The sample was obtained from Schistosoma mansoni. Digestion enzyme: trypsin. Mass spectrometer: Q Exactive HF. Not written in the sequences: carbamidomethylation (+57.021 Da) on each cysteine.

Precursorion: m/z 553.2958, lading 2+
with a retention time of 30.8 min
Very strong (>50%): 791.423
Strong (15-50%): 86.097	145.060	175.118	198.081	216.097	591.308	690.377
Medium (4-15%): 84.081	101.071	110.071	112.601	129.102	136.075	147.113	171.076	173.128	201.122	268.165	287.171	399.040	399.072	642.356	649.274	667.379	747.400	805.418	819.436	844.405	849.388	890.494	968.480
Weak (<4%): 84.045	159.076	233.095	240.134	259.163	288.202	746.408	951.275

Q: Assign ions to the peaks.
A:
* 175.118 = y1
* 591.308 = y5
* 690.377 = y6
* 791.423 = y7
* 890.494 = y8
* 145.060 = b2
* 216.097 = b3
* 173.128 = int. VT-CO
* 201.122 = int. VT
* 84.045 = immonium E-H2O

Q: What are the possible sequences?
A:
- SGAVTVSVTER, 99%

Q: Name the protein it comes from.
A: ER membrane protein complex subunit 1 (A0A3Q0KBM3), residues 988 to 998.

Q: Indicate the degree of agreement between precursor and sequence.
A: m/z calculated: 553.2960. Resulting error: -0.4 ppm.

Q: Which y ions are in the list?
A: y1, y5, y6, y7 and y8.

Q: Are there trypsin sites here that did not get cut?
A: It has none.